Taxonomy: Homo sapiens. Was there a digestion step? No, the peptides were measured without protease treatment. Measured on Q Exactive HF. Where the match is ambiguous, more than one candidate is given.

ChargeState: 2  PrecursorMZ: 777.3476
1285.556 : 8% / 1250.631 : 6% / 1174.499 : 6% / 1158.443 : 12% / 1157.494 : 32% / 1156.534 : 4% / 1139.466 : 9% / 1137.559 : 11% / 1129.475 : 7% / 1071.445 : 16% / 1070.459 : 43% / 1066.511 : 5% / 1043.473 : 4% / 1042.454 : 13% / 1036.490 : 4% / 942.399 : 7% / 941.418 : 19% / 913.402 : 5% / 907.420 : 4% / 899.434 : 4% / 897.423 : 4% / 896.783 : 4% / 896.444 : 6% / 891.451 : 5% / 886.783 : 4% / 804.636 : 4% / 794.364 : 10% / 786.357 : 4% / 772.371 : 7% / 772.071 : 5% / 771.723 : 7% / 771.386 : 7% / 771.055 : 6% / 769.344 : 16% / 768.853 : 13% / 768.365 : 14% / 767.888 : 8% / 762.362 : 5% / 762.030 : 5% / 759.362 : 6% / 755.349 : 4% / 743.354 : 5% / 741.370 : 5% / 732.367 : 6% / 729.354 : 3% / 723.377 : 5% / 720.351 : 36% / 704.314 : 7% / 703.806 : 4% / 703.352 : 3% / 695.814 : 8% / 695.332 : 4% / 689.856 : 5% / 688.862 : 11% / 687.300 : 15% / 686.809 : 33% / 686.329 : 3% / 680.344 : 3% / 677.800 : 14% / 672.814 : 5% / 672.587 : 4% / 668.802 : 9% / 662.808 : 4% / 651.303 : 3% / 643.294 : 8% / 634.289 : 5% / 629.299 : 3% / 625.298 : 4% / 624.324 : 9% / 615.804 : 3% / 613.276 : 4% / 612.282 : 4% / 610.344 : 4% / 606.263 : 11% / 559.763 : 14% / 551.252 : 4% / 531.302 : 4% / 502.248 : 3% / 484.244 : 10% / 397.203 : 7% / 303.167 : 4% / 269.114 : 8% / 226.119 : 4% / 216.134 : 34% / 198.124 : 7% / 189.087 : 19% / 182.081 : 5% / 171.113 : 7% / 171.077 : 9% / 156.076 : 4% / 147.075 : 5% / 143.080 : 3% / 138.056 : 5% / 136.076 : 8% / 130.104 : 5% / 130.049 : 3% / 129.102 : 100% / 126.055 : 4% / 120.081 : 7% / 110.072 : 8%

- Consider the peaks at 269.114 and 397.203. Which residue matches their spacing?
  With a residue mass of 128.095, lysine (K) matches the gap of 128.089.

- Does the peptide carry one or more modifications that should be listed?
  None to report.

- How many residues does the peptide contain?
  The peptide is 13 residues long.

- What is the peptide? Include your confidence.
  YNRGDSTFESKSY (99%)

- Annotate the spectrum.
  imm(F) = 120.081, imm(Y) = 136.076, y1 = 182.081, y2 = 269.114, internal SKS = 303.167, y3 = 397.203, y4 = 484.244, b5 = 606.263, y5 = 613.276, b11-H2O++ = 634.289, b11++ = 643.294, b12-H2O++ = 677.800, b12++ = 686.809, y12-NH3++ = 687.300, y12++ = 695.814, b8 = 941.418, a9 = 1042.454, b9 = 1070.459, b10-H2O = 1139.466, b10 = 1157.494, b11 = 1285.556